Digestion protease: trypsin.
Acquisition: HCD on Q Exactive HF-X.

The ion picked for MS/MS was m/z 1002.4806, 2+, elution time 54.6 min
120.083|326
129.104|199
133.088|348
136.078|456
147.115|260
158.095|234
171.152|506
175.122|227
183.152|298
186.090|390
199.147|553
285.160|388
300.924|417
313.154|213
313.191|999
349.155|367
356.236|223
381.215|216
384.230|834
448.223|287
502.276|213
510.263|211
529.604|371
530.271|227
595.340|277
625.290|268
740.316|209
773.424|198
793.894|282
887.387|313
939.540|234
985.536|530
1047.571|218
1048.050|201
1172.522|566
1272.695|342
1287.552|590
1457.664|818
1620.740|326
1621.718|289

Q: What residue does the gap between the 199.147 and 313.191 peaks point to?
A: Observed difference: 114.044. Matching residue: asparagine (N). Residue mass: 114.043.

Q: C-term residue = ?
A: K, lysine.

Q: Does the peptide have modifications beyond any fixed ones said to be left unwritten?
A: No, none.

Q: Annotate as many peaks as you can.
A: 147.115 y1, 381.215 y3, 510.263 y4, 625.290 y5, 740.316 y6, 887.387 y7, 1172.522 y10, 1287.552 y11, 1457.664 y13, 1620.740 y14, 199.147 b2, 313.191 b3, 384.230 b4, 129.104 y1-H2O, 530.271 b5-NH3, 171.152 a2, 356.236 a4, 158.095 int(NA-CO), 186.090 int(NA), 285.160 int(VNA), 349.155 int(NAY), 448.223 int(VNAY), 120.083 Imm-F, 136.078 Imm-Y

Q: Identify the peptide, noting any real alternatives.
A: VVNAYGLDGIDFDDEYAK (99%)